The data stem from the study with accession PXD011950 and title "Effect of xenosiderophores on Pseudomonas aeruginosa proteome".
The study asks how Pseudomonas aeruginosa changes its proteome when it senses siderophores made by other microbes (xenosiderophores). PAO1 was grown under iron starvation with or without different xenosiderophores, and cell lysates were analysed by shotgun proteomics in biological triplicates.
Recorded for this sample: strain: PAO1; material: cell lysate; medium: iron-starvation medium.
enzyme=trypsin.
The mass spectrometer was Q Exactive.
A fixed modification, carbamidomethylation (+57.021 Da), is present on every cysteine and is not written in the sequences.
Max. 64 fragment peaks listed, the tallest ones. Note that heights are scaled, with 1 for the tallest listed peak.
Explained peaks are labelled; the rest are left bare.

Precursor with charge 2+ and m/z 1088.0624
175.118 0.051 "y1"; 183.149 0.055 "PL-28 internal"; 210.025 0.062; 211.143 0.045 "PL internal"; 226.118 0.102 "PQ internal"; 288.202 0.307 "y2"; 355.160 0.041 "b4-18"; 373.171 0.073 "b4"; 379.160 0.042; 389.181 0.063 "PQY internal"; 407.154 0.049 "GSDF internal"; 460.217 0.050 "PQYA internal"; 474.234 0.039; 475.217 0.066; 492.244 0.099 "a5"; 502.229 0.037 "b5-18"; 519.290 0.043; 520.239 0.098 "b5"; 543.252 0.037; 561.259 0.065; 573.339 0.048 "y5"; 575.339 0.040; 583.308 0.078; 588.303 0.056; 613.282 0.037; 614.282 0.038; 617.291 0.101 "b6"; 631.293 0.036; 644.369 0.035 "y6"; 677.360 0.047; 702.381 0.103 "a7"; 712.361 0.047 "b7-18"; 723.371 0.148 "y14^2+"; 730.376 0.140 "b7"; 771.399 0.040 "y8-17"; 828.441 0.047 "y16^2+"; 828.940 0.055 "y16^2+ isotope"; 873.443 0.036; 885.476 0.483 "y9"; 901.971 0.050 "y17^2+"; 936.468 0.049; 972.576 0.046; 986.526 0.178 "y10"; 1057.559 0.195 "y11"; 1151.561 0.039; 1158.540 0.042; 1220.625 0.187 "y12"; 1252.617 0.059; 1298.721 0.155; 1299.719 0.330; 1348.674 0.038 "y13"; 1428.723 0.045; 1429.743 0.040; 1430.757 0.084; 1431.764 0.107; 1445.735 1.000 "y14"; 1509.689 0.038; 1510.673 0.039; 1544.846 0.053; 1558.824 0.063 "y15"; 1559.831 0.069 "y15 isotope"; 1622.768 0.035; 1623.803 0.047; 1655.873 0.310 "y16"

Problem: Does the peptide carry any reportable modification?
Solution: Modifications to report: none.

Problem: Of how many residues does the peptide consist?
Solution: The peptide has 21 residues.

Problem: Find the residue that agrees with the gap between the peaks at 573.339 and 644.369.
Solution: Peak-to-peak difference 71.030; matches alanine (A), residue mass 71.037.

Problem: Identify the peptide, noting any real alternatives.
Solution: LGSDFPLPQYATPGSAGLDLR
Probability correct: 99%

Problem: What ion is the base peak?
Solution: m/z 1445.735 is assigned as y14, that is, the last 14 residues (PQYATPGSAGLDLR), charge 1+.

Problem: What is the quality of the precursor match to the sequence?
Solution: Using the theoretical m/z of 1088.0577, one obtains an error of +4.3 ppm.

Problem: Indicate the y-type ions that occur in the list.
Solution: y1, y2, y5, y6, y9, y10, y11, y12, y13, y14, y15, y16 and y17.